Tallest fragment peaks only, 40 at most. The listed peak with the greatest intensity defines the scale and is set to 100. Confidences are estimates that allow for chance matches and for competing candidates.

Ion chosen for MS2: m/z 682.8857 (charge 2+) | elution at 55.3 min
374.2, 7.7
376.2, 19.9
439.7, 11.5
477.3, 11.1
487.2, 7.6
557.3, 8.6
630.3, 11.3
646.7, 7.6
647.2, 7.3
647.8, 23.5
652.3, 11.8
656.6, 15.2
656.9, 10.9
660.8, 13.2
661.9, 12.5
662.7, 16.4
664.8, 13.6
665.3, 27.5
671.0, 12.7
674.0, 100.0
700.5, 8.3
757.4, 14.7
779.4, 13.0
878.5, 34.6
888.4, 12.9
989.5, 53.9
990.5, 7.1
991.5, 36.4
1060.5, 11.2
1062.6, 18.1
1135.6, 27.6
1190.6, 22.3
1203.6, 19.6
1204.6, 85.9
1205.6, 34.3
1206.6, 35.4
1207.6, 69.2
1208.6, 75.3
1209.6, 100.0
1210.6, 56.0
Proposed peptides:
#1 [+304.2071]-ATMGNVIAQR 99%
Chemical formula: C51[13C]7H102N16[15N]2O17S
Precursor error: +0.1 ppm
Cleavages seen: 9 of 9
Neutral mass: 1363.757 Da
Marked peaks: 374.2 [y3] | 487.2 [y4] | 700.5 [y6] | 757.4 [y7] | 888.4 [y8] | 989.5 [y9] | 376.2 [b1] | 477.3 [b2] | 665.3 [b4] | 779.4 [b5] | 878.5 [b6] | 991.5 [b7] | 1062.6 [b8] | 1190.6 [b9] | 647.2 [b4-H2O] | 674.0 [p-H2O++] | 990.5 [y9 isotope]

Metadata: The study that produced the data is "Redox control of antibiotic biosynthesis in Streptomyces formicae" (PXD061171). Derived from Streptomyces formicae. Recorded for this sample: material: whole-cell biomass; medium: SFM agar; time: 5 days growth. Proteins were subjected to digestion with trypsin. The peptide ions were fragmented by CID; the mass spectrometer was Orbitrap Eclipse. Fragments were measured at unit resolution, so match them within 0.5 m/z.